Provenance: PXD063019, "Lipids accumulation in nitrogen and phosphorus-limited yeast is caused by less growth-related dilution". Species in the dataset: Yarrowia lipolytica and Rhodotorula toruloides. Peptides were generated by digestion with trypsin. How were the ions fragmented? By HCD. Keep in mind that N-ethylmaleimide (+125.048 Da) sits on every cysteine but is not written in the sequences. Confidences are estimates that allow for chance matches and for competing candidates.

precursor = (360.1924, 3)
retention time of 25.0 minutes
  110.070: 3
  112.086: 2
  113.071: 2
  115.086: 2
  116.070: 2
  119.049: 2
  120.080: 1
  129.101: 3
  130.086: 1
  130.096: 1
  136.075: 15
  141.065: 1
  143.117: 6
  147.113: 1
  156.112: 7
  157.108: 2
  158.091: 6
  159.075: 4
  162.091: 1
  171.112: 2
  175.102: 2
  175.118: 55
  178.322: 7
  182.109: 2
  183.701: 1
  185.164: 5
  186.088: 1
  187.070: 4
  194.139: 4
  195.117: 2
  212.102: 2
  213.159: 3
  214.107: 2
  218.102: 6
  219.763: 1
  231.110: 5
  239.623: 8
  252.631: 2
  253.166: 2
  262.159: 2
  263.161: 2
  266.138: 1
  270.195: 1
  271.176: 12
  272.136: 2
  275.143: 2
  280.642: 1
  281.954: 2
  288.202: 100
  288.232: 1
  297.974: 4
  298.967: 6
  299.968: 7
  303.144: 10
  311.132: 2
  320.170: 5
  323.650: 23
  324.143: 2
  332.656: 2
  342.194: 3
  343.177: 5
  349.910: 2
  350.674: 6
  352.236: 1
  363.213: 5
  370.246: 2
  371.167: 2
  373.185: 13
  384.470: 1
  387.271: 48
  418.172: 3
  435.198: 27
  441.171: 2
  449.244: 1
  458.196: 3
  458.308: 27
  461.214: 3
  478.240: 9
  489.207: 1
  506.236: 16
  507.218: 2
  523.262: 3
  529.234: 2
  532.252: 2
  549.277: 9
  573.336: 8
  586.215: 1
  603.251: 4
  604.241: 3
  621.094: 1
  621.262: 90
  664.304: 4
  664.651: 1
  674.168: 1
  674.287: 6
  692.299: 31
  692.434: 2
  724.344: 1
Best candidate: YRDADAVIR (prob. 0.99)
Chemical formula: C46H75N15O15
Calculated mass: 1077.5567 Da
Error: -1.2 ppm
Backbone bonds with an ion: 7 of 8
Order not shown by the fragments: Y1-R2
Peak annotations: 288.202 = y_2, 621.262 = b_5, 175.118 = y_1, 387.271 = y_3, 692.299 = b_6, 435.198 = b_3, 458.308 = y_4, 506.236 = b_4, 136.075 = immonium Y, 271.176 = y_2-NH3, 303.144 = b_2-NH3, 478.240 = a_4, 573.336 = y_5, 143.117 = int AV-CO, 218.102 = b_3^2, 158.091 = y_1-NH3, 674.287 = b_6-H2O, 185.164 = int VI-CO, 320.170 = b_2, 603.251 = b_5-H2O, 159.075 = int DA-CO, 664.304 = a_6, 187.070 = int DA, 194.139 = y_3^2, 418.172 = b_3-NH3, 458.196 = int RDAD, 604.241 = b_5-NH3, 213.159 = int VI, 311.132 = b_5^2, 157.108 = y_1-H2O, 112.086 = immonium R-NH3, 171.112 = int AV, 272.136 = int RD, 370.246 = y_3-NH3, 270.195 = y_2-H2O, 449.244 = y_8-H2O^2, 489.207 = b_4-NH3